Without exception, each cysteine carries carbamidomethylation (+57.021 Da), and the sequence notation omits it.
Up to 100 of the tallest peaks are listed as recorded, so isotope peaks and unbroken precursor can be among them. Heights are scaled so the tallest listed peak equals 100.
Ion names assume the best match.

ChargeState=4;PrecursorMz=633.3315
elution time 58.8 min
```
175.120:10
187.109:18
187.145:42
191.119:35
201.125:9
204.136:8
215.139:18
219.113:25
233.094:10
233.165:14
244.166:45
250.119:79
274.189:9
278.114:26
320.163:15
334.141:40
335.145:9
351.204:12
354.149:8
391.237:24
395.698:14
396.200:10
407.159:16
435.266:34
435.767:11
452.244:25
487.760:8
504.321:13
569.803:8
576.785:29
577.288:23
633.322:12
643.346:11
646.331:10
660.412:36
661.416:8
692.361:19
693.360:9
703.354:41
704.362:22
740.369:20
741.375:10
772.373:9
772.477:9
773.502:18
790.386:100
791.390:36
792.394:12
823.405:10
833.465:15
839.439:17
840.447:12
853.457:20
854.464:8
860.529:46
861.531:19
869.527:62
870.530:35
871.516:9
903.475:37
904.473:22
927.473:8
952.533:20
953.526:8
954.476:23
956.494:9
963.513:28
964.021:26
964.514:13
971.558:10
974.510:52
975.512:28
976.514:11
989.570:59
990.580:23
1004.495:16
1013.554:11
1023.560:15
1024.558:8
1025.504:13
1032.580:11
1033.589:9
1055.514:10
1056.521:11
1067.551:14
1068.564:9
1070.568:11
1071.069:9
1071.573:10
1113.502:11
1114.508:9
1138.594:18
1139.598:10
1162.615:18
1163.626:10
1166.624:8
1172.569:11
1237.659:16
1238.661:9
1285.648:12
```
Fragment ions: 204.14 is y2 +GK; 351.20 is y3 +F; 646.33 is y6 +GHT; 703.35 is y7 +G; 790.39 is y8 +S; 395.70 is y8 2+; 903.48 is y9 +L; 452.24 is y9 2+; 974.51 is y10 +A; 487.76 is y10 2+; 963.51 is y19 2+; 1070.57 is y21 2+ +DV; 320.16 is b3 +TAF; 187.11 is y2-NH3; 772.37 is y8-H2O; 956.49 is y10-H2O; 334.14 is internal-FAD; 335.15 is internal-FAD 13C; 396.20 is y8 2+ 13C; 704.36 is y7 13C; 791.39 is y8 13C; 792.39 is y8 13C2; 904.47 is y9 13C; 964.02 is y19 2+ 13C; 975.51 is y10 13C; 976.51 is y10 13C2; 1071.07 is y21 2+ 13C; 1071.57 is y21 2+ 13C2
ID: TAFADVGLNRPSDLVALSGGHTFGK (confidence 0.99)
Modifications: none
Elemental formula: C112H176N32O35
Intensity explained: 32%
Observed mass: 2529.297 Da
Order taken from the database: T1-F3, D5-V6, G7-V15, G20-T22, G24-K25
Probably mixed in: NYESLGVLFPK/2 at m/z 633.84, with 244.17 is y2; 278.11 is b2; 391.24 is y3; 407.16 is b3; 504.32 is y4; 660.41 is y6; 773.50 is y7; 860.53 is y8; 989.57 is y9

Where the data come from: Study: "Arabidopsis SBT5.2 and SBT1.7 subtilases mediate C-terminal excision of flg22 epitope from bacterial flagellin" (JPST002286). The study sought Arabidopsis apoplastic proteases that cleave bacterial flagellin at the C-terminus of the flg22 epitope. Proteins secreted into submerged culture medium were separated by native two-dimensional electrophoresis, active gel pieces were found with a fluorescence-quenching substrate and identified by in-gel digestion proteomics. Flagellin digests made with medium from wild-type and subtilase mutant plants were compared, and the leaf apoplast proteome was compared with the submerged culture medium proteome. The sample: organism: Arabidopsis thaliana; strain: Columbia; material: submerged culture medium; genotype: wild type; medium: B5 liquid medium with 1% sucrose; extract: Lys-C/trypsin digest. For digestion, trypsin was used. Instrument: Q Exactive, HCD.